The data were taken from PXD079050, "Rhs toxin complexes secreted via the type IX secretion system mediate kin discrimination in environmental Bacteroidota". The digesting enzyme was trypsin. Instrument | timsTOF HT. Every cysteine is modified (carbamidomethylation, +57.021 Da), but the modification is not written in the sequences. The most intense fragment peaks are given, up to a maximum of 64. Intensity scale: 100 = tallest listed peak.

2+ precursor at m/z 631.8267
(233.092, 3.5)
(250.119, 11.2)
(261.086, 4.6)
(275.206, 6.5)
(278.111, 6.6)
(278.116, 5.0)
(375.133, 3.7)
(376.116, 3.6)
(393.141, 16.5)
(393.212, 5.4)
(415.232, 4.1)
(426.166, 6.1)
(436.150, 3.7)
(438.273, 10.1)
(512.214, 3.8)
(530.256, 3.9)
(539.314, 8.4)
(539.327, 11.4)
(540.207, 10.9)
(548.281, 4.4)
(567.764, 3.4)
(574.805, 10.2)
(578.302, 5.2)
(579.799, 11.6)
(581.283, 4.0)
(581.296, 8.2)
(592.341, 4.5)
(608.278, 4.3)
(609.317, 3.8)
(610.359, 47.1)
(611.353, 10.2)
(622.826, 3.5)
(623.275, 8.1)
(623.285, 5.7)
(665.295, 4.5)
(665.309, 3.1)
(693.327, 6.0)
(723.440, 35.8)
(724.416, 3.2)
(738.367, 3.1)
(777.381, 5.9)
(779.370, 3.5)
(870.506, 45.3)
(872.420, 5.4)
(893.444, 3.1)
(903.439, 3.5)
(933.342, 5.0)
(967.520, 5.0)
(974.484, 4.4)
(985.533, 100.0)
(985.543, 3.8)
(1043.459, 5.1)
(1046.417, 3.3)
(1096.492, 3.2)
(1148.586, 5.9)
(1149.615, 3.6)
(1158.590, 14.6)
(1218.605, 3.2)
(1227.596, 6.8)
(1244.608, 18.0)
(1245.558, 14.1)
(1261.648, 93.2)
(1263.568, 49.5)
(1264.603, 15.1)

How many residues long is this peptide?
Its length is 10 residues.

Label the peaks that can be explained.
y2 at 275.206; y3 at 438.273; y4 at 539.314; y5 at 610.359; y6 at 723.440; y7 at 870.506; y8 at 985.533; y9 at 1148.586; y9^2 at 574.805; b2 at 278.111; b3 at 393.141; b4 at 540.207; y5-18 at 592.341; y8-18 at 967.520; b2-17 at 261.086; b3-18 at 375.133; b3-17 at 376.116; a2 at 250.119; a4 at 512.214; parent-18^2 at 622.826; int TYK at 393.212; int YDF at 426.166

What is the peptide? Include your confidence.
* NYDFIATYKK (0.99)

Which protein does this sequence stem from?
SusC/RagA family TonB-linked outer membrane protein (D1632_16910, A0A3M7L7P7), residues 499 to 508.